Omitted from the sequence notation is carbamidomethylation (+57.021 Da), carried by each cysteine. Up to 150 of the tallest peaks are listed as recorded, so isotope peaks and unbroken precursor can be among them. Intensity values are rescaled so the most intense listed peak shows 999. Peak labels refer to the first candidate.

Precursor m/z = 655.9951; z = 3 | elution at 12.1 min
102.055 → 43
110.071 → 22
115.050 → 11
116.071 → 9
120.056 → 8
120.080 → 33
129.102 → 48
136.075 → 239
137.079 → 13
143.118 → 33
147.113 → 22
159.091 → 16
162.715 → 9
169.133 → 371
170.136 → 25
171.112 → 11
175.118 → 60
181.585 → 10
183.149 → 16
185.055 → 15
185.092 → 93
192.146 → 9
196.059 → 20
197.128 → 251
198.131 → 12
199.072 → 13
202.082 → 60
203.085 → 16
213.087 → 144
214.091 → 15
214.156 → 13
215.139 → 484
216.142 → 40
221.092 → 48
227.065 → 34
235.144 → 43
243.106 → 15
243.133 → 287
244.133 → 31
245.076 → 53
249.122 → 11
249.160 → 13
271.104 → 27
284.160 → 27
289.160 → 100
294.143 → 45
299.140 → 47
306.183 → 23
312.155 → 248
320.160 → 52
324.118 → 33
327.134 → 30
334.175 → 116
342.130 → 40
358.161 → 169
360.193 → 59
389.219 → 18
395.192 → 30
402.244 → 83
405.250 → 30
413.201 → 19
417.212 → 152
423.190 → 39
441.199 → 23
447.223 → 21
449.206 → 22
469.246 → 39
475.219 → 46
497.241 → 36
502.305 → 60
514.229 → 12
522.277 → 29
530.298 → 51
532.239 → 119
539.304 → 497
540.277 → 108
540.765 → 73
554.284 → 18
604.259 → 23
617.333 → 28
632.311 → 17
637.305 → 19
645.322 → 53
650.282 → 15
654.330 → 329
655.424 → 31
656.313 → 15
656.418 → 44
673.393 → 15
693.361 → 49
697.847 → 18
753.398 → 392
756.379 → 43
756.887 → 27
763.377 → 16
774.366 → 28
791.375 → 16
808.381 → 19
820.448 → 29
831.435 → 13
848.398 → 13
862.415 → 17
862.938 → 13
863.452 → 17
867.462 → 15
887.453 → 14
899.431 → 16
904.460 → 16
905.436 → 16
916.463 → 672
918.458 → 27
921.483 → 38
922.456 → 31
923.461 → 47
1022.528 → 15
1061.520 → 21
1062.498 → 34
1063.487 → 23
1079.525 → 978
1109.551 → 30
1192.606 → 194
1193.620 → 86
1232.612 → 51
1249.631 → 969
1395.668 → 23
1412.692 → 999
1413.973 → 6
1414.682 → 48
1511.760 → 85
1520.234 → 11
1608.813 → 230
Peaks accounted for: y1 (175.118), y2 (289.160), y3 (402.244), y4 (539.304), y5 (654.330), y6 (753.398), y7 (916.463), y8 (1079.525), y9 (1192.606), y10 (1249.631), y11 (1412.692), y12 (1511.760), y12^2 (756.379), y13 (1608.813), y14^2 (862.415), b2 (243.133), b3 (358.161), b5 (554.284), b7 (774.366), b8 (887.453), y4-NH3 (522.277), y5-NH3 (637.305), y7-NH3 (899.431), y8-H2O (1061.520), y8-NH3 (1062.498), y10-NH3 (1232.612), y11-NH3 (1395.668), y11-H2O^2 (697.847), a2 (215.139), int. GI-CO (143.118), int. PV-CO (169.133), int. GI (171.112), int. DP-CO (185.092), int. PV (197.128), int. DP (213.087), int. YG (221.092), int. ED-H2O (227.065), int. ED (245.076), int. YY-CO (299.140), int. DPV (312.155), int. VYG (320.160), int. EDP-H2O (324.118), int. YY (327.134), int. YGI (334.175), int. EDP (342.130), int. PVY (360.193), int. PVYG (417.212), int. EDPV (441.199), int. DPVY (475.219), int. YGIY (497.241), int. PVYGI (530.298), int. PVYGIY (693.361), imm(E) (102.055), imm(H) (110.071), imm(Y) (136.075), imm(Y)+i (137.079), int. PV-CO+i (170.136), int. PV+i (198.131), int. DP+i (214.091), a2+i (216.142), y12^2+i (756.887)
Match: IEDPVYGIYYVDHINR
Conf.: very high, 99%
Other contenders: n/a
Chemical formula: C91H132N22O27 | Theoretical neutral mass: 1964.9632 Da | Intensity explained: 83% | Bond coverage: 14 of 15 | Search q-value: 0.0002 | Neutral mass: 1964.963 Da | Residues the ladder does not order: I1-E2

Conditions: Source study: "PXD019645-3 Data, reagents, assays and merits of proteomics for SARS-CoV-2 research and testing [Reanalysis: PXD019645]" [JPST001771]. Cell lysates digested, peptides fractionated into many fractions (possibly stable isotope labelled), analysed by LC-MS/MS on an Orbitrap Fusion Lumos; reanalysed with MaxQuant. The protein sample was treated with trypsin for digestion. Instrument for these spectra: Orbitrap Fusion Lumos.